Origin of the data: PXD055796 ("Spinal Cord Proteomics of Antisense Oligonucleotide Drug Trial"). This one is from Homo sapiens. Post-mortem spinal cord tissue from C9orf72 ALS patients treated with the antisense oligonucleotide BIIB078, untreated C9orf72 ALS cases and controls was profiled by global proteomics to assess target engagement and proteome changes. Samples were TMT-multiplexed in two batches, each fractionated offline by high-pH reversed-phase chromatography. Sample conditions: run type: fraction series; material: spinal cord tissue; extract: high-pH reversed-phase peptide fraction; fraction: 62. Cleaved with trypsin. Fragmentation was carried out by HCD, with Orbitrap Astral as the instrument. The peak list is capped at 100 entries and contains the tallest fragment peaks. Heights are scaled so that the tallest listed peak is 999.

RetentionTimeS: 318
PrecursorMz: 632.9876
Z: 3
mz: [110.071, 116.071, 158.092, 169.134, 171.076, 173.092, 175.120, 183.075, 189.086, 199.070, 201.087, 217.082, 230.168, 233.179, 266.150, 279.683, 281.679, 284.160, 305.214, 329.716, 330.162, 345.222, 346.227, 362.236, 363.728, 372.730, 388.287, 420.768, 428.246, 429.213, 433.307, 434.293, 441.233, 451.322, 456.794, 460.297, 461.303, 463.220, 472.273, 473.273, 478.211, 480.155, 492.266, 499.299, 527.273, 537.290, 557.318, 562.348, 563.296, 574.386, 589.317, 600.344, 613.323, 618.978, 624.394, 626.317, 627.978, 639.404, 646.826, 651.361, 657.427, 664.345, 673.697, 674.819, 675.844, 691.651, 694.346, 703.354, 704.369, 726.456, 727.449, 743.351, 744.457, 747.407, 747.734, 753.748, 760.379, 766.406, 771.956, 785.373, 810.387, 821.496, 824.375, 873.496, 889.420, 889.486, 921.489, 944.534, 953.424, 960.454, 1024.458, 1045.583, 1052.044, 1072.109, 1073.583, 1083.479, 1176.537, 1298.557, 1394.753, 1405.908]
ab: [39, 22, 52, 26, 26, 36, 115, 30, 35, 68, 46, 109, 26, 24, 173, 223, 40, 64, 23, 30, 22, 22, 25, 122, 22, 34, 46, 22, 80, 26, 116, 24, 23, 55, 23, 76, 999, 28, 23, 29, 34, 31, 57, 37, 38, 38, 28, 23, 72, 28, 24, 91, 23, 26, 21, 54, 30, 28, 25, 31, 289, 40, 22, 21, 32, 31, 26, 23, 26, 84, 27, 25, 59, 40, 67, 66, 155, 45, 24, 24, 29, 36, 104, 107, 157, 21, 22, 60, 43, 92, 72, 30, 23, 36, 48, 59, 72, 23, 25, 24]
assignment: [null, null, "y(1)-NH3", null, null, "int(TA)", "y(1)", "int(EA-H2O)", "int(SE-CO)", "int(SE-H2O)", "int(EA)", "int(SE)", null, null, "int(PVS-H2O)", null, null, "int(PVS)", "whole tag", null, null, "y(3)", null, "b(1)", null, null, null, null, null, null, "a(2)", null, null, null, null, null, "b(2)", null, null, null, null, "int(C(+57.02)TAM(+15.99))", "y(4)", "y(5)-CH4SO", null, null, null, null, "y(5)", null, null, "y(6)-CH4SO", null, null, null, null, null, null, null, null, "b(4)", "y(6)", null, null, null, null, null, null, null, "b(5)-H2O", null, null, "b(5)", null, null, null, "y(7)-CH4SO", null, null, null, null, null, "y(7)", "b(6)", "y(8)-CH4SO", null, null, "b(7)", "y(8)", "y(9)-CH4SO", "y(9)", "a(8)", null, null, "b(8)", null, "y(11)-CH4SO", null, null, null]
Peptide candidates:
#1 (+304.21)-GVPVSEAEC(+57.02)TAM(+15.99)GLR, probability 0.99
Theoretical neutral mass: 1895.9406 Da | Share of listed intensity explained: 62% | Bond coverage: 12 of 14 | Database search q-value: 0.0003 | Observed mass: 1895.941 Da